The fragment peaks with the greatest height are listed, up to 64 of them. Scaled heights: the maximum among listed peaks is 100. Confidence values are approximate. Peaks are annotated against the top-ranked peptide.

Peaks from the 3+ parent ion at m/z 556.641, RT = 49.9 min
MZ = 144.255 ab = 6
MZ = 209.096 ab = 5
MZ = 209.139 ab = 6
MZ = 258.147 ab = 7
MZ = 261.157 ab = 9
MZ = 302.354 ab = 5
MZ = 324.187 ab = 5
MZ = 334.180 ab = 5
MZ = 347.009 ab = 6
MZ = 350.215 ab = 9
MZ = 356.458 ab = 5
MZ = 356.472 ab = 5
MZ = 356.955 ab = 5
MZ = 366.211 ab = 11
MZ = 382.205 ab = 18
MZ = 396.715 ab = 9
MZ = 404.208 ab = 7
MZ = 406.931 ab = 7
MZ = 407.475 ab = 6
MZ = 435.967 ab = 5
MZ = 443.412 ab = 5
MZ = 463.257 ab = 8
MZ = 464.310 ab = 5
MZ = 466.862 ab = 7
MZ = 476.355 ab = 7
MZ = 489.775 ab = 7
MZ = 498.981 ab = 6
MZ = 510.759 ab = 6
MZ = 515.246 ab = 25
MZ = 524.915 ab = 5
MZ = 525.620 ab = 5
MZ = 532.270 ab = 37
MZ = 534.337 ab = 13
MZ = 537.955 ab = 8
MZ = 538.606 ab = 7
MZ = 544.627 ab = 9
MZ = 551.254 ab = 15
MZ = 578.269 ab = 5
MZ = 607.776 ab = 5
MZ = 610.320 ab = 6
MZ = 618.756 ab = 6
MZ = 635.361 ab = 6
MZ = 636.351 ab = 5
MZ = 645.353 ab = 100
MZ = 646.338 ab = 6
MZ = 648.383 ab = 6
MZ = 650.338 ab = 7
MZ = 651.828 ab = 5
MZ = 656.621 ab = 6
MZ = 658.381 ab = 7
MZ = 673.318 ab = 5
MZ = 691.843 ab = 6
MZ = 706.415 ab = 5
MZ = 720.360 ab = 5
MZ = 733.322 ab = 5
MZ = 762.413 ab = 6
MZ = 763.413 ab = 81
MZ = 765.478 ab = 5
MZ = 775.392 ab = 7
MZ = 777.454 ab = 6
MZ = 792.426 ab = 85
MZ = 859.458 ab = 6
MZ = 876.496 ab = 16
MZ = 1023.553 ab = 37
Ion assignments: 404.208 (y3), 532.270 (y4), 645.353 (y5), 792.426 (y6), 396.715 (y6++), 350.215 (b3), 534.337 (b5), 648.383 (b6), 763.413 (b7), 382.205 (b7++), 876.496 (b8), 1023.553 (b9), 258.147 (y2-NH3), 515.246 (y4-NH3), 775.392 (y6-NH3), 859.458 (b8-NH3), 261.157 (int LF)
Best match: IVHIANDLFLQEQK
Probability: 0.99
Share of listed intensity explained: 62%
Backbone bonds with an ion: 8 of 13
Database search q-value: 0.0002
Species: Homo sapiens
Neutral mass: 1666.901 Da

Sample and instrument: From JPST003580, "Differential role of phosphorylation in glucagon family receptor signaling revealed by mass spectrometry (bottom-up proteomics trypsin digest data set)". The sample material stems from Homo sapiens. Sample details: strain: FreeStyle 293-F; material: cells; treatment: biotinylated GCGR agonist; dose: 1 µM; time: 10 min. The digestion used trypsin.